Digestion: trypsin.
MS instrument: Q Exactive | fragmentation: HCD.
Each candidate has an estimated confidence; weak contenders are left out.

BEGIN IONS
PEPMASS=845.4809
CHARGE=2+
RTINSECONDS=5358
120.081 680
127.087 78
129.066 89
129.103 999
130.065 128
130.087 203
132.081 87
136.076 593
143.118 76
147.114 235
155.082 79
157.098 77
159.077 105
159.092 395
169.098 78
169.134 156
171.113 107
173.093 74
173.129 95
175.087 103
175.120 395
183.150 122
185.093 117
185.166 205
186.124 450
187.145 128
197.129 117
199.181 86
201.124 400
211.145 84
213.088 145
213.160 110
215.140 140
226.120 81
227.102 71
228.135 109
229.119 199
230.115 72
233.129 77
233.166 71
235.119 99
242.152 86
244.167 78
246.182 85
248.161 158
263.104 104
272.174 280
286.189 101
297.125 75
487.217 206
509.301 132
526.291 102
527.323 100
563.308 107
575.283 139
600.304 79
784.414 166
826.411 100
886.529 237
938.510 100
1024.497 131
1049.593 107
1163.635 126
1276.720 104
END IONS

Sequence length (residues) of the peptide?
15 residues in total.

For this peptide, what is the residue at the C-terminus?
Lysine (K)

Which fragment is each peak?
147.114 [y1]; 248.161 [y2]; 563.308 [y5]; 886.529 [y8]; 1049.593 [y9]; 1163.635 [y10]; 1276.720 [y11]; 229.119 [b2]; 527.323 [b5]; 129.103 [y1-18]; 130.087 [y1-17]; 201.124 [a2]; 526.291 [internal PLLSD]; 136.076 [Y immonium]

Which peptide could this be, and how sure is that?
* DLGKLNYPLLSDITK, confident

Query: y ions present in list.
y1, y2, y5, y8, y9, y10 and y11.

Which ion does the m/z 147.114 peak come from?
m/z 147.114 corresponds to y1, i.e. the last residue (K), charge 1+.